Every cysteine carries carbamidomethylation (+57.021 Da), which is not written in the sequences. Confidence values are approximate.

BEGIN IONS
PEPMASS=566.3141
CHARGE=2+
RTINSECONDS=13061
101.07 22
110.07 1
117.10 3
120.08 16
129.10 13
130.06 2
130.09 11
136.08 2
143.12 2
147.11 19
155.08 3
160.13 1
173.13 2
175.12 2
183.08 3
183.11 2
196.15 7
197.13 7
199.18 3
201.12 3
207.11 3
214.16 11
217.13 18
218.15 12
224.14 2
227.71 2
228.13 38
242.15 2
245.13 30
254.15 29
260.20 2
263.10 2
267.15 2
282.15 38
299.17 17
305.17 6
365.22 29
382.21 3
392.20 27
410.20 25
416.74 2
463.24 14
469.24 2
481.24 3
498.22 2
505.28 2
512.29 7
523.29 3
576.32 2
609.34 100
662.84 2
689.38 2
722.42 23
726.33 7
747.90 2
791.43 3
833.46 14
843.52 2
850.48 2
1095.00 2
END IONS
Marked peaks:
609.34 y5
282.15 b3
228.13 int(VQ)
245.13 int(PF)
254.15 a3
365.22 y3
392.20 b4-H2O
410.20 b4
722.42 y6
101.07 Q immonium
147.11 y1
217.13 int(PF-CO)
299.17 int(AVQ)
120.08 F immonium
463.24 int(PFFA)
833.46 y7-NH3
129.10 y1-H2O
218.15 y2
214.16 int(QI-CO)
130.09 y1-NH3
512.29 y4
305.17 y5²⁺
183.08 b2
201.12 y2-NH3
523.29 b5
155.08 a2
382.21 a4
242.15 int(QI)
850.48 y7
505.28 b5-H2O
What it could be:
  [-17.0265]-QAVQIPFFAK, probability 99%
Chemical formula: C56H82N12O13
Calculated mass: 1130.6124 Da
Precursor mass error: +1.1 ppm
Matched intensity: 88%
Bonds covered: 8 of 9
Organism: Homo sapiens
Order not shown by the fragments: Q1-A2

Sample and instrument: Taxonomy: Homo sapiens. Digestion: trypsin. Fragmentation: HCD.